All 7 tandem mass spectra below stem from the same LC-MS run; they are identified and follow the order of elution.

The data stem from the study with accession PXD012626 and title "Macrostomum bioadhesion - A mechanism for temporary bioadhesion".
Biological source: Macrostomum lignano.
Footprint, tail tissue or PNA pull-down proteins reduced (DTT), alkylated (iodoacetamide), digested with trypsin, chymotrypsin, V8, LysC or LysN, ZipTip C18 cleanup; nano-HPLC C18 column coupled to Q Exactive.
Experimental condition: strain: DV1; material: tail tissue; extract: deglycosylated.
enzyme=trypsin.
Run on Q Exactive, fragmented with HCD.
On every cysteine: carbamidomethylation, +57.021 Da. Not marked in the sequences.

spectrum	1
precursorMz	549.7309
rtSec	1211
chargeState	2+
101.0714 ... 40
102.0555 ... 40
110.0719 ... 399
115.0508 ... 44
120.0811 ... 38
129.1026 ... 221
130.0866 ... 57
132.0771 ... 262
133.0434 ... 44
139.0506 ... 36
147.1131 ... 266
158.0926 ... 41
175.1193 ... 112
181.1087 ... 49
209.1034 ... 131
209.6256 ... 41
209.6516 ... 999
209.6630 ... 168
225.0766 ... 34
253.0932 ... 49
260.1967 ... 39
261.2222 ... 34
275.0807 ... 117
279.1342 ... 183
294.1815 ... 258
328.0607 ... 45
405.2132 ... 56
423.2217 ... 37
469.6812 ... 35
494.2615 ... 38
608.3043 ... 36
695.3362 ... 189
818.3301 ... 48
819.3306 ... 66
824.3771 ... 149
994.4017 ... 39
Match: NCESNAEFK (prob. 99%)
Modified residues: only the fixed ones | Monoisotopic mass: 1097.4448 Da | Order not fixed by the main ion series: N1-C2
Interpreted peaks: 102.0555 -> E immonium, 120.0811 -> F immonium, 129.1026 -> y1-H2O, 130.0866 -> y1-NH3, 133.0434 -> C(cam) immonium, 147.1131 -> y1, 275.0807 -> b2, 294.1815 -> y2, 405.2132 -> y3-H2O, 423.2217 -> y3, 494.2615 -> y4, 608.3043 -> y5, 695.3362 -> y6, 824.3771 -> y7

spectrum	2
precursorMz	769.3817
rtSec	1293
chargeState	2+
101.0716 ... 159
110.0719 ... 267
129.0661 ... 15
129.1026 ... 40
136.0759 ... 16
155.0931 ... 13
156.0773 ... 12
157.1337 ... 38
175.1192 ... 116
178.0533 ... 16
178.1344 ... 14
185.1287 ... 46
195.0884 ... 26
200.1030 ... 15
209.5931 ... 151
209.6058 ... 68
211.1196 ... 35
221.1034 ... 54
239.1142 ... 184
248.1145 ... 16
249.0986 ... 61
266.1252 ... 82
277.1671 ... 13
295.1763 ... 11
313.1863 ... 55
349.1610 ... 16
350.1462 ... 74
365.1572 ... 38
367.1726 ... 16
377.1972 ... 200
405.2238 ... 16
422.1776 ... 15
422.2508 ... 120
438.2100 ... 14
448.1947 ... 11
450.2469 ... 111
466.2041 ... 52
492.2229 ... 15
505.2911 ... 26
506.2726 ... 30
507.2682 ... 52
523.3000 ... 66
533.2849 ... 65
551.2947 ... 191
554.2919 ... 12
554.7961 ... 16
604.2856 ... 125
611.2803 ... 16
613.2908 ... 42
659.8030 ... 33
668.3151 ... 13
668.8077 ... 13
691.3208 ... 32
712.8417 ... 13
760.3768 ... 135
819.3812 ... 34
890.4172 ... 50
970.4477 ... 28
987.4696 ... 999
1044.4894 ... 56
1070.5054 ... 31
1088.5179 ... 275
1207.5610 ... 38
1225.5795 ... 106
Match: LAQHTPAQQADAMR (prob. 99%)
Modified residues: none | Monoisotopic mass: 1536.7467 Da | Order not fixed by the main ion series: Q9-A10, A12-M13
Interpreted peaks: 101.0716 -> Q immonium, 110.0719 -> H immonium, 157.1337 -> a2, 175.1192 -> y1, 185.1287 -> b2, 200.1030 -> internal AQ, 211.1196 -> internal HT-CO, 221.1034 -> internal HT-H2O, 239.1142 -> internal HT, 266.1252 -> internal QH, 295.1763 -> b3-H2O, 313.1863 -> b3, 349.1610 -> internal QHT-H2O, 367.1726 -> internal QHT, 377.1972 -> y3, 422.2508 -> a4, 438.2100 -> internal AQHT, 450.2469 -> b4, 492.2229 -> y4, 523.3000 -> a5, 533.2849 -> b5-H2O, 551.2947 -> b5, 604.2856 -> y11-H2O++, 611.2803 -> internal PAQQAD, 613.2908 -> y11++, 668.3151 -> y12-H2O++, 668.8077 -> y12-NH3++, 691.3208 -> y6, 712.8417 -> y13++, 760.3768 -> precursor-H2O++, 819.3812 -> y7, 890.4172 -> y8, 970.4477 -> y9-NH3, 987.4696 -> y9, 1070.5054 -> y10-H2O, 1088.5179 -> y10, 1207.5610 -> y11-H2O, 1225.5795 -> y11

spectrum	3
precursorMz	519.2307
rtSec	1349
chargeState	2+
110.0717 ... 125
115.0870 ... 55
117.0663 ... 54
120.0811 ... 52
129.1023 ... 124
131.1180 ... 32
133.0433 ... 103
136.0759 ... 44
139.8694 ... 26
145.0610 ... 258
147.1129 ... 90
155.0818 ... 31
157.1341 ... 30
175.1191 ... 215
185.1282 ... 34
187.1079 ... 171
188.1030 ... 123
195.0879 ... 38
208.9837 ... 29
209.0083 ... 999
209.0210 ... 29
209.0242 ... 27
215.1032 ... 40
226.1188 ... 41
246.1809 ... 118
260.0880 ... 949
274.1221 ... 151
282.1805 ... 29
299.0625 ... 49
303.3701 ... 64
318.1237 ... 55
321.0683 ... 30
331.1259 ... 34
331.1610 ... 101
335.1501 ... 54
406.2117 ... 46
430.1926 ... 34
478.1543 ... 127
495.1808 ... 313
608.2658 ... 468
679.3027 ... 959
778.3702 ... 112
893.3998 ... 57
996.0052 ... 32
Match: SGDVAICCR (prob. 99%)
Modified residues: only the fixed ones | Monoisotopic mass: 1036.4430 Da | Order not fixed by the main ion series: S1-G2
Interpreted peaks: 117.0663 -> a2, 133.0433 -> C(cam) immonium, 145.0610 -> b2, 157.1341 -> internal AI-CO, 175.1191 -> y1, 185.1282 -> internal AI, 187.1079 -> internal DV-CO, 215.1032 -> internal DV, 260.0880 -> b3, 274.1221 -> internal IC, 318.1237 -> y2-NH3, 321.0683 -> internal CC, 335.1501 -> y2, 430.1926 -> b5, 478.1543 -> y3-NH3, 495.1808 -> y3, 608.2658 -> y4, 679.3027 -> y5, 778.3702 -> y6, 893.3998 -> y7

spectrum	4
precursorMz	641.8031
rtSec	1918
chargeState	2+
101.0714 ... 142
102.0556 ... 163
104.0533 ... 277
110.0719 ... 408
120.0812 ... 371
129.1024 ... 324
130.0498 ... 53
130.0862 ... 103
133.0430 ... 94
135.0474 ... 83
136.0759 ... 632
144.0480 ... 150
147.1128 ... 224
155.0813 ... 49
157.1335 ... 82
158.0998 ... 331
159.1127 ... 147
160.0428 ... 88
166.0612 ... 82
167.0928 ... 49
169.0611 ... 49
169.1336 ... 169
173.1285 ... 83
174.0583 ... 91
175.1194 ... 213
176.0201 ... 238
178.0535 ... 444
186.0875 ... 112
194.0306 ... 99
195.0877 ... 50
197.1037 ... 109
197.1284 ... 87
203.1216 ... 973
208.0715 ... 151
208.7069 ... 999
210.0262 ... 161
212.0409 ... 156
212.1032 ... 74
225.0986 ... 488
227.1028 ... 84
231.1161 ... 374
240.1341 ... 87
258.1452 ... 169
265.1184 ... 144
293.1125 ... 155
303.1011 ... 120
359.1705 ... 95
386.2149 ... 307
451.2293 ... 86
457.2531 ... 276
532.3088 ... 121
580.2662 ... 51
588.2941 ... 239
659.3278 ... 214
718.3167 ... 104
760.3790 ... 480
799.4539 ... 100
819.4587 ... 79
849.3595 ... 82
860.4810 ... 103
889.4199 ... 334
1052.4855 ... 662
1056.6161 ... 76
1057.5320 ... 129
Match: MVYETAMAGPGR (prob. 99%)
Modified residues: none | Monoisotopic mass: 1281.5846 Da | Order not fixed by the main ion series: M1-V2, G9-G11
Interpreted peaks: 102.0556 -> E immonium, 104.0533 -> M immonium, 136.0759 -> Y immonium, 175.1194 -> y1, 203.1216 -> a2, 212.1032 -> internal GPG, 231.1161 -> b2, 386.2149 -> y4, 457.2531 -> y5, 588.2941 -> y6, 659.3278 -> y7, 760.3790 -> y8, 889.4199 -> y9, 1052.4855 -> y10

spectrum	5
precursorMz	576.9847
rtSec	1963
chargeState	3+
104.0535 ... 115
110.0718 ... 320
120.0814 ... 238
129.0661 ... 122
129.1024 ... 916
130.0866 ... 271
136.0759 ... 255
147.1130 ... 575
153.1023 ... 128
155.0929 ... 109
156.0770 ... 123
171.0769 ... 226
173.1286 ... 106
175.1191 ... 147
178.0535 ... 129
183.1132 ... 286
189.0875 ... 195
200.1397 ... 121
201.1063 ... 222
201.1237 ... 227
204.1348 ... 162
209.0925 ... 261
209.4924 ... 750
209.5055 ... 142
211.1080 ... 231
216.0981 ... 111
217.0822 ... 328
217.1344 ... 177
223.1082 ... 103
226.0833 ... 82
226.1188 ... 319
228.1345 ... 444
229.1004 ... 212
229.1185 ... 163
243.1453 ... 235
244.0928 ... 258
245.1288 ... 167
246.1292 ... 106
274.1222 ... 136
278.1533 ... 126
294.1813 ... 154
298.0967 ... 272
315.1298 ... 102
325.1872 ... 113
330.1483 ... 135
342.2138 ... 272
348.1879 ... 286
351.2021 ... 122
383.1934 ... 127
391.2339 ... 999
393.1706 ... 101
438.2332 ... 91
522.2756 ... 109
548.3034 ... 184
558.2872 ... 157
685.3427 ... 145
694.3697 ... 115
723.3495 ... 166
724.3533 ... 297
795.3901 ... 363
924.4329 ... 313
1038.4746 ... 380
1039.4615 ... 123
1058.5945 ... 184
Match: NKVPMTPALKEEIMK (prob. 90%)
Modified residues: none | Monoisotopic mass: 1727.9314 Da | Order not fixed by the main ion series: N1-K2, P4-T6, P7-E12
Interpreted peaks: 104.0535 -> M immonium, 129.1024 -> y1-H2O, 130.0866 -> y1-NH3, 147.1130 -> y1, 226.1188 -> b2-NH3, 243.1453 -> b2, 278.1533 -> y2, 325.1872 -> b3-NH3, 330.1483 -> internal PMT, 342.2138 -> b3, 391.2339 -> y3, 694.3697 -> y12++, 1058.5945 -> y9

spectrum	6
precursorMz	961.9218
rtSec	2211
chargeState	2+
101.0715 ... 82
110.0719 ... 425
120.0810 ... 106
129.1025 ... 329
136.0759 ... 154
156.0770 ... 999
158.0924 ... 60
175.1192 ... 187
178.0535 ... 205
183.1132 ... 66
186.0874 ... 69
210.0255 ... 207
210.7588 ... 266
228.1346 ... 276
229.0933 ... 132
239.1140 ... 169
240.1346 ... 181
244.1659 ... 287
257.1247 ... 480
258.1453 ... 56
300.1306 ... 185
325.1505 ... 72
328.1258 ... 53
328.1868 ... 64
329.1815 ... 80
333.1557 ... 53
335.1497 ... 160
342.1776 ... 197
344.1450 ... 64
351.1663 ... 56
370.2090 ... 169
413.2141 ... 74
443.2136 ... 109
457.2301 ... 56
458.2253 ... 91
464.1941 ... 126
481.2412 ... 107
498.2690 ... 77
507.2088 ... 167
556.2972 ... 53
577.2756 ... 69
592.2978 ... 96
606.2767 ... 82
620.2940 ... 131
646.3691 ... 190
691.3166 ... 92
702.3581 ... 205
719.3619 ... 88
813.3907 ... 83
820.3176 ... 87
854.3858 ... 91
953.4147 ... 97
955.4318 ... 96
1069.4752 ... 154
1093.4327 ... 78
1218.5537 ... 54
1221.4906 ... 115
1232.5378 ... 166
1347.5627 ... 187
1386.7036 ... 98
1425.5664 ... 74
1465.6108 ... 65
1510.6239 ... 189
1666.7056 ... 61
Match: INNAYDYNTYNIECR (prob. 99%)
Modified residues: only the fixed ones | Monoisotopic mass: 1921.8265 Da | Order not fixed by the main ion series: I1-N2, D6-N8
Interpreted peaks: 136.0759 -> Y immonium, 158.0924 -> y1-NH3, 175.1192 -> y1, 228.1346 -> b2, 300.1306 -> internal NNA, 325.1505 -> b3-NH3, 335.1497 -> y2, 342.1776 -> b3, 413.2141 -> b4, 464.1941 -> y3, 577.2756 -> y4, 854.3858 -> y6, 953.4147 -> precursor-NH3++, 955.4318 -> y7, 1069.4752 -> b9, 1232.5378 -> b10, 1347.5627 -> y10, 1510.6239 -> y11

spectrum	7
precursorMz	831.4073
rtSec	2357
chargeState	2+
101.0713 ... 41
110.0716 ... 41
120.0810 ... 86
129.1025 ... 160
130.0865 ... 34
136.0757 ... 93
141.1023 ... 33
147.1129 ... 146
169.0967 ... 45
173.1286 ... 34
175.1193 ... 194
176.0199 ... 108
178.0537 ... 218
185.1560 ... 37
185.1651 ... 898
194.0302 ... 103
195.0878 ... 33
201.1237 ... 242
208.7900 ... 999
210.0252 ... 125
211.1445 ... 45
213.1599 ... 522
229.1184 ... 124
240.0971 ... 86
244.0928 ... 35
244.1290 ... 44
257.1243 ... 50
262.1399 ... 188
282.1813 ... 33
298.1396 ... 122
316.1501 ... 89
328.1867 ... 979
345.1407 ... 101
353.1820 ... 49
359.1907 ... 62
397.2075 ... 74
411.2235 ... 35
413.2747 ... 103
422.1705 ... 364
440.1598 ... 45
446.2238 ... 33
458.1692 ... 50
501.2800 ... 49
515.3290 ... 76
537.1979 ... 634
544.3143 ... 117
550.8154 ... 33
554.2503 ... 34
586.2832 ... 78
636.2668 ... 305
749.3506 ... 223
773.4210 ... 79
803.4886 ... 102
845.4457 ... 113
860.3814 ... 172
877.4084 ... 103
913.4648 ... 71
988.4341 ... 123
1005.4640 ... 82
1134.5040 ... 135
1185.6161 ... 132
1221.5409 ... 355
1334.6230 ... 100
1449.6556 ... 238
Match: LVDLSEQQLVDCDK (prob. 99%)
Modified residues: only the fixed ones | Monoisotopic mass: 1660.7978 Da | Order not fixed by the main ion series: L1-V2
Interpreted peaks: 101.0713 -> Q immonium, 129.1025 -> y1-H2O, 130.0865 -> y1-NH3, 147.1129 -> y1, 173.1286 -> internal LS-CO, 185.1651 -> a2, 201.1237 -> internal LS, 213.1599 -> b2, 229.1184 -> internal DL, 244.1290 -> y2-H2O, 257.1243 -> internal QQ, 262.1399 -> y2, 298.1396 -> internal DLS-H2O, 316.1501 -> internal DLS, 328.1867 -> b3, 345.1407 -> internal SEQ, 422.1705 -> y3, 537.1979 -> y4, 636.2668 -> y5, 749.3506 -> y6, 860.3814 -> y7-NH3, 877.4084 -> y7, 913.4648 -> b8, 988.4341 -> y8-NH3, 1005.4640 -> y8, 1134.5040 -> y9, 1221.5409 -> y10, 1334.6230 -> y11, 1449.6556 -> y12